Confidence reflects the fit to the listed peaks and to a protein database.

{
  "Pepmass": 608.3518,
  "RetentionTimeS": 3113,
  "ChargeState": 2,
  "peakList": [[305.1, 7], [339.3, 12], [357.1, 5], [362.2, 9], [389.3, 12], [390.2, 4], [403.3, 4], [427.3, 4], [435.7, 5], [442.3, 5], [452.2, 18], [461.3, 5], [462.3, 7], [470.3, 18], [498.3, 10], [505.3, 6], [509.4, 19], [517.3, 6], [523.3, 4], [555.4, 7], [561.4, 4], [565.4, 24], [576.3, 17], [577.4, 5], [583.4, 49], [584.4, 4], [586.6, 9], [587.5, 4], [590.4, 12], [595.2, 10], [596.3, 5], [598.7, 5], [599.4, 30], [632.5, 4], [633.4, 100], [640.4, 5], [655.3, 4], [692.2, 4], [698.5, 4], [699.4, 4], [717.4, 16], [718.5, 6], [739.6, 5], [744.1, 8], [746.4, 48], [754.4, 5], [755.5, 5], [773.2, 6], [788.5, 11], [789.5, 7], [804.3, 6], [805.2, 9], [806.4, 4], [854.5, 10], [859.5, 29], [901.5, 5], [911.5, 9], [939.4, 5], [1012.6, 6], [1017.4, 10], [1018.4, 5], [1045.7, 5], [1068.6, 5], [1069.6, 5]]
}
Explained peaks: y3 at 305.1, y4 at 362.2, y5 at 461.3, y6 at 576.3, y7 at 633.4, y8 at 746.4, y9 at 859.5, y11 at 1045.7, y11++ at 523.3, b5 at 470.3, b6 at 583.4, b7 at 640.4, b9 at 854.5, b10 at 911.5, b11 at 1012.6, b12 at 1069.6, b4-H2O at 339.3, b5-H2O at 452.2, b6-H2O at 565.4, a5 at 442.3, a6 at 555.4, precursor-H2O++ at 599.4, y6 M+1 at 577.4, b6 M+1 at 584.4
Best candidate: GLSVILGDVGTGK [0.99]
PTMs: none
Error: +1.6 ppm
Intensity explained: 61%
Bonds covered: 10 of 12
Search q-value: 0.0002
Observed mass: 1214.689 Da

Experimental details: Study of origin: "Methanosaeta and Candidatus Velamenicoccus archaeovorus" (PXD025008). Recorded for this sample: run type: fraction series; organism: Methanosaeta and Candidatus Velamenicoccus archaeovorus (enrichment culture); material: cells; medium: methanogenic medium with limonene as carbon source; extract: 10 000 S pellet (10kS cells); fraction: gel slice 02. The protease here was trypsin. Fragment spectra were generated by CID and measured on LTQ Orbitrap Velos. MS2 resolution: low (0.5 m/z tolerance).